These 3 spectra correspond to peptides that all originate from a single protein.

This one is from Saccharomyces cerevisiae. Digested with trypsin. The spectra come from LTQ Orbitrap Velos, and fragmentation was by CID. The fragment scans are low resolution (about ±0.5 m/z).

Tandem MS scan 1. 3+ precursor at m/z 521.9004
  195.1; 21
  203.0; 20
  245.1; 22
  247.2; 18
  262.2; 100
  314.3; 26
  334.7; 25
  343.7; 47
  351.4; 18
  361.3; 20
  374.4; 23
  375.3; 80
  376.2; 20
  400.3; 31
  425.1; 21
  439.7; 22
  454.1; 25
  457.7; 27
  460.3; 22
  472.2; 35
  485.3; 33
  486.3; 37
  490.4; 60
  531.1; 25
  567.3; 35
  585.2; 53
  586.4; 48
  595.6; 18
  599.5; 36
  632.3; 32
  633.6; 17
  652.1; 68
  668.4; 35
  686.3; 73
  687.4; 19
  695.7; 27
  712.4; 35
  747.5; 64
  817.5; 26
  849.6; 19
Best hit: HSC[+57.0215]SLTMDEQLSR (confident)
Peak annotations: y_2 +SR 262.2, y_3 +L 375.3, y_5 +EQ 632.3, y_6 +D 747.5, y_6 2+ 374.4, y_7 2+ +M 439.7, y_8 2+ +T 490.4, b_4 472.2, b_5 +L 585.2, b_6 +T 686.3, b_6 2+ 343.7, b_7 +M 817.5, b_9 2+ +DE 531.1, b_10 2+ +Q 595.6, b_11 2+ +L 652.1, b_12 2+ +S 695.7, b_4-H2O 454.1, b_5-H2O 567.3, b_6-H2O 2+ 334.7, b_8-H2O 2+ 457.7, y_3 M+1 376.2, b_6 M+1 687.4

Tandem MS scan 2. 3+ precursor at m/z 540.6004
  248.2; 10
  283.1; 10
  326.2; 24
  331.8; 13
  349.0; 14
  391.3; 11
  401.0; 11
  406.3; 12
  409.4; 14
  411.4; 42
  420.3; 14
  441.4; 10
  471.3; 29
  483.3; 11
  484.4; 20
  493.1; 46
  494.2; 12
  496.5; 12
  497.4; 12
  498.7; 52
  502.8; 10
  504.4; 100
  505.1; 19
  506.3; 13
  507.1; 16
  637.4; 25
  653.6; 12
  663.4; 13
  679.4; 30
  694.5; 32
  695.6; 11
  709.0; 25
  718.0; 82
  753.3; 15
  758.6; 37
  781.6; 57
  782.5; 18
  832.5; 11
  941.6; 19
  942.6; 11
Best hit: NAEHQVC[+57.0215]SGILYTK (confident)
Peak annotations: y_2 +TK 248.2, y_5 +ILY 637.4, y_6 +G 694.5, y_7 +S 781.6, y_7 2+ 391.3, y_8 +C[+57.0215] 941.6, y_8 2+ 471.3, y_11 2+ +HQV 653.6, y_12 2+ +E 718.0, y_13 2+ +A 753.3, b_6 679.4, b_7 2+ +C[+57.0215] 420.3, y_12-H2O 2+ 709.0, b_9-H2O 2+ 483.3, y_3 or b_7-H2O 2+ 411.4, y_6 M+1 695.6, y_7 M+1 782.5, y_8 M+1 942.6

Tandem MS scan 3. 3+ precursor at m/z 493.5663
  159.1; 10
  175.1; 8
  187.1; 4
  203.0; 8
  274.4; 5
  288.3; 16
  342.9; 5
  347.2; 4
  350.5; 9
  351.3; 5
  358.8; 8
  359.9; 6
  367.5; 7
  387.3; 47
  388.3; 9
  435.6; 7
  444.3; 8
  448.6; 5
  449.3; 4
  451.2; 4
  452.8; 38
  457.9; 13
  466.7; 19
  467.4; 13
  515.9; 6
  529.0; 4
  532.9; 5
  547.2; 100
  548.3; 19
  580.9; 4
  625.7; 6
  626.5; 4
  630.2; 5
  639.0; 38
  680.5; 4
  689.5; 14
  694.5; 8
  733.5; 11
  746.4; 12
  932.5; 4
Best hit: TTDHQYWC[+57.0215]VLR (confident)
Peak annotations: y_2 +LR 288.3, y_3 +V 387.3, y_4 2+ +C[+57.0215] 274.4, y_5 +W 733.5, y_5 2+ 367.5, y_9 2+ 639.0, y_10 2+ +T 689.5, b_2 +TT 203.0, b_6 746.4, b_7 +W 932.5, b_7 2+ 466.7, y_10-H2O 2+ 680.5, b_7-H2O 2+ 457.9, imm. W 159.1, y_3 M+1 388.3

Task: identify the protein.
Pleckstrin homology domain protein OPY1 (OPY1, P38271).

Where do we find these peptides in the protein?
TTDHQYWCVLR (66-76), HSCSLTMDEQLSR (187-199), NAEHQVCSGILYTK (212-225).

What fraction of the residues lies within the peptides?
Together they cover 38 out of 328 residues (12%).